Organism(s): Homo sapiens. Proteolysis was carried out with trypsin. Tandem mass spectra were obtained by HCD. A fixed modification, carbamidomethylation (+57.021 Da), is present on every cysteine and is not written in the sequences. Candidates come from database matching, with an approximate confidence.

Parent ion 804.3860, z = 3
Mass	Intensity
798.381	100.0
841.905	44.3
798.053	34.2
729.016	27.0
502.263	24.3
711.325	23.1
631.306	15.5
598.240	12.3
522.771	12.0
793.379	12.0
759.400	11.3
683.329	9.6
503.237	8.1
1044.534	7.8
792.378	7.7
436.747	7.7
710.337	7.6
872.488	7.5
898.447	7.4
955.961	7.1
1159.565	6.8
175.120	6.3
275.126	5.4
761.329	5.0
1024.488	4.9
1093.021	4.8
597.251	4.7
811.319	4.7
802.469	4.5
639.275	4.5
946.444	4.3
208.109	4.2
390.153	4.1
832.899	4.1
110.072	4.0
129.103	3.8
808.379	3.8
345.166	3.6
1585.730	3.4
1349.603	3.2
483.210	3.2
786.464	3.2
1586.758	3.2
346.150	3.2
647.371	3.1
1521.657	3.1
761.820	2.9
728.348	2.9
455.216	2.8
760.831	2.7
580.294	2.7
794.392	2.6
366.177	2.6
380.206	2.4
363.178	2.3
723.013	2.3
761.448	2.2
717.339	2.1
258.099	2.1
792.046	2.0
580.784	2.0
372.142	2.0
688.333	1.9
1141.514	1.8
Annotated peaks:
175.120  y(1) +R
502.263  y(4) +PTE
631.306  y(5) +E
759.400  y(6) +K
380.206  y(6)²⁺
872.488  y(7) +L
436.747  y(7)²⁺
1044.534  y(9) +GD
522.771  y(9)²⁺
1159.565  y(10) +D
793.379  y(15)²⁺
841.905  y(16)²⁺ +P
898.447  y(17)²⁺ +L
955.961  y(18)²⁺ +D
1024.488  y(19)²⁺ +H
683.329  y(19)³⁺
1093.021  y(20)²⁺ +H
729.016  y(20)³⁺
363.178  b(3) +QPH
728.348  b(6) +HDL
832.899  y(16)-H2O²⁺
208.109  b(2)-H2O
345.166  b(3)-H2O
346.150  b(3)-NH3
483.210  b(4)-NH3
597.251  b(5)-H2O
598.240  b(5)-NH3
710.337  b(6)-H2O
711.325  b(6)-NH3
808.379  b(7)-NH3
1349.603  b(13)-NH3
760.831  b(15)-H2O²⁺
761.329  b(15)-NH3²⁺
798.053  precursor-H2O³⁺
798.381  precursor-NH3³⁺
275.126  internal-HH
366.177  internal-HDL
390.153  internal-HHD
503.237  internal-HHDL
110.072  imm. H
Top hit: QPHHDLPPGGSQDGDLKEPTER isolated at M+1
Assignment confidence: 90%
Modifications: none | Monoisotopic mass: 2409.1309 Da | Intensity explained: 86% | Backbone bonds with an ion: 13 of 21 | From protein: Carbohydrate sulfotransferase 8 (CHST8, Q9H2A9) | Residues: 53-74 | Order not shown by the fragments: Q1-P2, P8-Q12, G14-D15, P19-E21